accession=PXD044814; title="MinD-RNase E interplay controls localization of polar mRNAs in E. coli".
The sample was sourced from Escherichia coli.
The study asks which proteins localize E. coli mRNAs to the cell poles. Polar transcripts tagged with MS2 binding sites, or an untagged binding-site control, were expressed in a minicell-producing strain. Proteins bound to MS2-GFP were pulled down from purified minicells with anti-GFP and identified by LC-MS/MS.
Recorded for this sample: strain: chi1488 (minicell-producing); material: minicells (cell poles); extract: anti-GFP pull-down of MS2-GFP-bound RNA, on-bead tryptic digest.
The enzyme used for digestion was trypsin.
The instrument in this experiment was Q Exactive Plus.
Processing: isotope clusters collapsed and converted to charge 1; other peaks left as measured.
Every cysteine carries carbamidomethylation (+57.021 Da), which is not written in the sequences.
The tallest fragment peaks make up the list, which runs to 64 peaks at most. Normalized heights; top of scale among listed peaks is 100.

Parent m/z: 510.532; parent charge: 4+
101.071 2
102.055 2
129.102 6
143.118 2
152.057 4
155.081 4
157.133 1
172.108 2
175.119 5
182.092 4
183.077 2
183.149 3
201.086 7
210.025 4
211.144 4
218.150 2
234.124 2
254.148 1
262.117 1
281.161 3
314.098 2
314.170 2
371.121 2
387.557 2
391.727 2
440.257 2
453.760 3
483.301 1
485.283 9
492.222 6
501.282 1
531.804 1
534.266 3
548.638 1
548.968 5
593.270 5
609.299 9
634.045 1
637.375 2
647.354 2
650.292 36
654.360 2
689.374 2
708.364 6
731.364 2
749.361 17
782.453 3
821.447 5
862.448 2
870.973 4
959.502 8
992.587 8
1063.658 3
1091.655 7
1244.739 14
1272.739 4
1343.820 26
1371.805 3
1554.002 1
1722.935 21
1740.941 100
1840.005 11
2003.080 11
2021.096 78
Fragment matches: {"175.119": "y1+ +R", "492.222": "y4+ +GME", "593.270": "y5+ +T", "650.292": "y6+ +G", "749.361": "y7+ +V", "862.448": "y8+ +L", "959.502": "y9+ +P", "548.638": "y15+++", "1740.941": "y16+ +P", "870.973": "y16++", "1840.005": "y17+ +V", "1722.935": "y16-H2O+", "182.092": "b2-H2O+", "183.077": "b2-NH3+", "281.161": "b3-H2O+", "531.804": "b10-H2O++", "1272.739": "b12-H2O+", "1371.805": "b13-H2O+", "101.071": "a1+", "172.108": "a2+", "183.149": "internal-PL-CO", "211.144": "internal-PL", "654.360": "internal-PTLRAD", "102.055": "imm. E"}
Top candidate: QAVPTLRADKPLVGTGMER, probability 99%
Elemental formula: C87H151N27O27S
Explained intensity: 50%
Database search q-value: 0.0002
Protein's organism: Escherichia coli
Measured neutral mass: 2038.099 Da
Order taken from the database: Q1-A2, T5-K10, G16-E18